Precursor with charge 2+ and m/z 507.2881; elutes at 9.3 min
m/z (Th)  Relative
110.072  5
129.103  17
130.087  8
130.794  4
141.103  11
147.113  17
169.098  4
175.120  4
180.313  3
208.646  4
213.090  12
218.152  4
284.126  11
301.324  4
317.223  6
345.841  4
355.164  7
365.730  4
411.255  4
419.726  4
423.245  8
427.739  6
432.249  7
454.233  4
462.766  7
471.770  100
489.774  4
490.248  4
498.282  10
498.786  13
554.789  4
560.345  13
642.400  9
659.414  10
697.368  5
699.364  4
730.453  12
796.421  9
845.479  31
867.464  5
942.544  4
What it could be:
1. APDAVKDVAK, very strong
Mods: none; Elemental formula: C44H76N12O15; Theoretical neutral mass: 1012.5553 Da; Mass error: +6.2 ppm; Matched intensity: 78%; Bonds covered: 9 of 9; Protein: Immunoglobulin-like domain of spore germination (SAMN02745219_01996, A0A1M6HEX4); Residues: 53-62; Measured neutral mass: 1012.562 Da
Fragment ions: y1+ at 147.11, y2+ at 218.15, y3+ at 317.22, y4+ at 432.25, y5+ at 560.35, y6+ at 659.41, y7+ at 730.45, y7++ at 365.73, y8+ at 845.48, y8++ at 423.25, y9++ at 471.77, b2+ at 169.10, b3+ at 284.13, b4+ at 355.16, b5+ at 454.23, b8+ at 796.42, b9+ at 867.46, y1-H2O+ at 129.10, y1-NH3+ at 130.09, y9-H2O++ at 462.77, a2+ at 141.10, precursor-H2O++ at 498.28, int PD at 213.09

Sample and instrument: The sample under study is from Desulfofundulus sp. TPOSR. The sample: strain: TPOSR (DSM 110707); genome: GCF_011393055.1; material: cells; treatment: methanol (20 mM) as electron donor; time: mid-exponential phase. Proteolytic enzyme: trypsin. Fragmentation: HCD; instrument: Orbitrap Exploris 480.